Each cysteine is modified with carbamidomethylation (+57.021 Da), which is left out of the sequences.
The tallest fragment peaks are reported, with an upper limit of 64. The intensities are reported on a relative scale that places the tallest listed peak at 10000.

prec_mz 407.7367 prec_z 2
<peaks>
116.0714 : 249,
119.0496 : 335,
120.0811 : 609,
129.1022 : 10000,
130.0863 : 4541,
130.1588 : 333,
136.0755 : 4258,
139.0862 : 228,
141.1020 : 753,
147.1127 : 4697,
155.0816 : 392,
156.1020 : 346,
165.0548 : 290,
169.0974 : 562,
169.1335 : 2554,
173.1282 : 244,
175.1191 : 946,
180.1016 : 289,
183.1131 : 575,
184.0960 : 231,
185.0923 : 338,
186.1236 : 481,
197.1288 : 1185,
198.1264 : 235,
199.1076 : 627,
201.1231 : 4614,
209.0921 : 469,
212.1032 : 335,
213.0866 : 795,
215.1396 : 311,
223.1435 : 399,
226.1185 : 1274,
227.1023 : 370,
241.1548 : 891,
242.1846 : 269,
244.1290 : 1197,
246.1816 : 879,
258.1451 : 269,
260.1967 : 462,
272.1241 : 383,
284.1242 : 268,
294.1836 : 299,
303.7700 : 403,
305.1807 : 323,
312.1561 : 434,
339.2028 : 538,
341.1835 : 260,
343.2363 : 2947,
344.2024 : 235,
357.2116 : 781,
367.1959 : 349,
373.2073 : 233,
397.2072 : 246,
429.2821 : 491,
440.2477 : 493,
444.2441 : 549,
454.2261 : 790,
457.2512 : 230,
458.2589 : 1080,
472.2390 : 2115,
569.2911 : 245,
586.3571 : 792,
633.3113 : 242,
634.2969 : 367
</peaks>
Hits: {"DLKDPVK": 0.98}
PTMs: none | Chemical formula: C36H63N9O12 | Calculated mass: 813.4596 Da | Precursor error: -0.9 ppm | Explained intensity: 57% | Cleavages seen: 5 of 6 | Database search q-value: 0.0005 | From protein: 60S ribosomal protein L27 (RpL27, Q9VBN5) | Measured neutral mass: 813.459 Da | Order not fixed by the main ion series: D1-L2
Assignments: 147.1127 is y1+ | 246.1816 is y2+ | 343.2363 is y3+ | 458.2589 is y4+ | 586.3571 is y5+ | 357.2116 is b3+ | 472.2390 is b4+ | 569.2911 is b5+ | 129.1022 is y1-H2O+ | 130.0863 is y1-NH3+ | 440.2477 is y4-H2O+ | 339.2028 is b3-H2O+ | 454.2261 is b4-H2O+ | 201.1231 is a2+ | 444.2441 is a4+ | 312.1561 is internal DPV | 341.1835 is internal KDP

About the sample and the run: The sample originates from Drosophila melanogaster. Sample details: extract: affinity pull-down. The protease here was trypsin. Data were collected with HCD fragmentation on Q Exactive.